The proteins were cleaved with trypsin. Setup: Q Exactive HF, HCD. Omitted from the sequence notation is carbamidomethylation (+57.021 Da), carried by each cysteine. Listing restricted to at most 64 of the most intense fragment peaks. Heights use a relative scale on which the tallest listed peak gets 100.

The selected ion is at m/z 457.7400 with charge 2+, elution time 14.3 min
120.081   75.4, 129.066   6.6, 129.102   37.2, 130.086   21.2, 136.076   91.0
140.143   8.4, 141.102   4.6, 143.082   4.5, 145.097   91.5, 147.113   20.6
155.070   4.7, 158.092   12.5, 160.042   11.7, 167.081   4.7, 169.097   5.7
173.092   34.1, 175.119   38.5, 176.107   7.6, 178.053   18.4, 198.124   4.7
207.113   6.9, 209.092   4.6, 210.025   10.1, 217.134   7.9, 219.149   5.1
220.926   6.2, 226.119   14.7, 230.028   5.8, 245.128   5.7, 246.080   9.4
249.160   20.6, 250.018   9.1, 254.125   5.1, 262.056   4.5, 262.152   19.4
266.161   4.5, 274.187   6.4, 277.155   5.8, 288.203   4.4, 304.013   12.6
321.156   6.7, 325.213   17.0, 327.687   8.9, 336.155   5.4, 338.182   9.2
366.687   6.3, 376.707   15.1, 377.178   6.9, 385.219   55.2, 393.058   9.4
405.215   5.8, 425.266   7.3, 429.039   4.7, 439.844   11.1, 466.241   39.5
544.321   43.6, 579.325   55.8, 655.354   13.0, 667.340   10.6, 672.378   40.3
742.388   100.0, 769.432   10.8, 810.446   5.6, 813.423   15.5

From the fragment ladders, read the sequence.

The uncharged mass of the precursor at m/z 457.7400 (2+) is 913.465 Da.

Stepping through the y ions from the C-terminus, beginning from water plus a proton (19.018):
y1 175.119: +156.101 = R
y2 338.182: +163.063 = Y
y3 466.241: +128.059 = Q
y4 579.325: +113.084 = L/I
y5 742.388: +163.063 = Y
y6 813.423: +71.035 = A
End of the y ladder to MH+: 101.05 = T

b series from the N-terminal end, starting value H+ (1.007):
b2 173.092: +172.085 = perhaps A + T (order unknown)
b3 336.155: +163.063 = Y

Match: TAYLQYR, calculated mass 913.466 Da. The mass differences alone cannot distinguish L from I.

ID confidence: 0.99
Labelled peaks: y1 (175.119); y2 (338.182); y3 (466.241); y4 (579.325); y5 (742.388); y6 (813.423); b2 (173.092); b3 (336.155); y1-NH3 (158.092); y2-NH3 (321.156); a2 (145.097); internal-YL-CO (249.160); internal-YL (277.155); internal-YLQ (405.215); Y immonium (136.076)